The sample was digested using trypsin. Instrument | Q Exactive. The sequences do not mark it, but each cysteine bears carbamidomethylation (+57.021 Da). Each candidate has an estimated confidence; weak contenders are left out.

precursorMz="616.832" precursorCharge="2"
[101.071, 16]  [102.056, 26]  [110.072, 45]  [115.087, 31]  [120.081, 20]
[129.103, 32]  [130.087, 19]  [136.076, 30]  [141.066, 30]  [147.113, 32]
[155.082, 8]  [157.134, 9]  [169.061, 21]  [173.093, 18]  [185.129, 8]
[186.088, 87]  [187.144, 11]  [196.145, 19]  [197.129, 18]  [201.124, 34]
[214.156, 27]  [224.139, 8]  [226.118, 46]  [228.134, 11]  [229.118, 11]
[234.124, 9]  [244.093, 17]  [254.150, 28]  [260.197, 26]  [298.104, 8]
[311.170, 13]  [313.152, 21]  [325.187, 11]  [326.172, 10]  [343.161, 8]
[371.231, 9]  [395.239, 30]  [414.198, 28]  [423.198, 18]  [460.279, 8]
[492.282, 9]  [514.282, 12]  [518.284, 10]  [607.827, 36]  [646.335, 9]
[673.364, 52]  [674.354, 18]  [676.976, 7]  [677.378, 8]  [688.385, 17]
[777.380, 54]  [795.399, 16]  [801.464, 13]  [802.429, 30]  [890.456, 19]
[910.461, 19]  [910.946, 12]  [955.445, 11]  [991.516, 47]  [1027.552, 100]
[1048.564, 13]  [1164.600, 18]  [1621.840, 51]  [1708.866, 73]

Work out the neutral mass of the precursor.
(m/z − 1.00728) × 2 = 1231.649 Da.

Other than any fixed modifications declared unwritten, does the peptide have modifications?
No reportable modification.

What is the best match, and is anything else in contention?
{"QLTLMQEELK": "99%"}

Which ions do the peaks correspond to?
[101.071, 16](a1)  [102.056, 26](imm E)  [110.072, 45](n/a)  [115.087, 31](n/a)  [120.081, 20](n/a)
[129.103, 32](y1-H2O)  [130.087, 19](y1-NH3)  [136.076, 30](n/a)  [141.066, 30](n/a)  [147.113, 32](y1)
[155.082, 8](n/a)  [157.134, 9](n/a)  [169.061, 21](n/a)  [173.093, 18](n/a)  [185.129, 8](n/a)
[186.088, 87](n/a)  [187.144, 11](n/a)  [196.145, 19](n/a)  [197.129, 18](n/a)  [201.124, 34](n/a)
[214.156, 27](a2)  [224.139, 8](b2-H2O)  [226.118, 46](n/a)  [228.134, 11](n/a)  [229.118, 11](n/a)
[234.124, 9](n/a)  [244.093, 17](n/a)  [254.150, 28](n/a)  [260.197, 26](y2)  [298.104, 8](n/a)
[311.170, 13](n/a)  [313.152, 21](n/a)  [325.187, 11](b3-H2O)  [326.172, 10](b3-NH3)  [343.161, 8](n/a)
[371.231, 9](y3-H2O)  [395.239, 30](n/a)  [414.198, 28](n/a)  [423.198, 18](n/a)  [460.279, 8](n/a)
[492.282, 9](n/a)  [514.282, 12](n/a)  [518.284, 10](y4)  [607.827, 36](parent-H2O^2+)  [646.335, 9](y5)
[673.364, 52](n/a)  [674.354, 18](n/a)  [676.976, 7](n/a)  [677.378, 8](n/a)  [688.385, 17](n/a)
[777.380, 54](y6)  [795.399, 16](n/a)  [801.464, 13](n/a)  [802.429, 30](n/a)  [890.456, 19](y7)
[910.461, 19](n/a)  [910.946, 12](n/a)  [955.445, 11](b8-H2O)  [991.516, 47](y8)  [1027.552, 100](n/a)
[1048.564, 13](n/a)  [1164.600, 18](n/a)  [1621.840, 51](n/a)  [1708.866, 73](n/a)

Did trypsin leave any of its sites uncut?
The peptide contains none.